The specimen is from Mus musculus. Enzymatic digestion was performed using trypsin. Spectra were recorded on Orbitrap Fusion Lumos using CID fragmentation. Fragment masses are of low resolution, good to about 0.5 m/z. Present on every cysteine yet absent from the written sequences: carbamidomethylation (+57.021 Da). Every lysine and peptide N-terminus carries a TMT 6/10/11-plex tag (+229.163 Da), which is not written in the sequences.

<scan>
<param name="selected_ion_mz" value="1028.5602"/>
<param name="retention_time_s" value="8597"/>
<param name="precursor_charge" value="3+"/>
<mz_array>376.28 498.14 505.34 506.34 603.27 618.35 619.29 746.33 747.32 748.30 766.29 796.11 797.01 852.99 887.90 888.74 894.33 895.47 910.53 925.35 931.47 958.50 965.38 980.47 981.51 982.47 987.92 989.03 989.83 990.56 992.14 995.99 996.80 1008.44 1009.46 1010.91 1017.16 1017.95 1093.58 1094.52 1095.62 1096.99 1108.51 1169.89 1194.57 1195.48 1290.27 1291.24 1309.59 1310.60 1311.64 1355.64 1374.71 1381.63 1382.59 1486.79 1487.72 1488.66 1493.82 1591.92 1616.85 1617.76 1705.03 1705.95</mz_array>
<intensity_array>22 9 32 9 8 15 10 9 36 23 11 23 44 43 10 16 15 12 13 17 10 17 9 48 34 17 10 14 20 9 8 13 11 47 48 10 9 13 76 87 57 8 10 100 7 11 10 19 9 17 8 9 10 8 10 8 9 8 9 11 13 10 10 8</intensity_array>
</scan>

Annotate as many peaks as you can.
376.28  y1 +K
505.34  y2 +E
618.35  y3 +I
747.32  y4 +E
894.33  y5 +F
1008.44  y6 +N
1194.57  y8 +SV
1309.59  y9 +D
1493.82  y11 +IA
797.01  y12^2 +V
995.99  y16^2
603.27  b3 +M[Oxidation]LI
766.29  b4 +Y
980.47  b6 +TI
1093.58  b7 +L
746.33  b11^2
796.11  b12^2 +V
887.90  b14^2 +IA
989.03  b16^2 +DS
1290.27  b21^2
990.56  y6-18
506.34  y2 M+1
981.51  b6 M+1

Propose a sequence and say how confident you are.
M[Oxidation]LIYTILPDGEVIADSVNFEIEK, high

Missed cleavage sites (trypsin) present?
No site was missed.

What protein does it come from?
Murinoglobulin-1 (Mug1, P28665), residues 532 to 554; it is shared, with other genes numbering 2.

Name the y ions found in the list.
y1, y2, y3, y4, y5, y6, y8, y9, y11, y12 and y16.

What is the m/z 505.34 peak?
Assignment for m/z 505.34: y2, i.e. the last 2 residues (EK), charge 1+.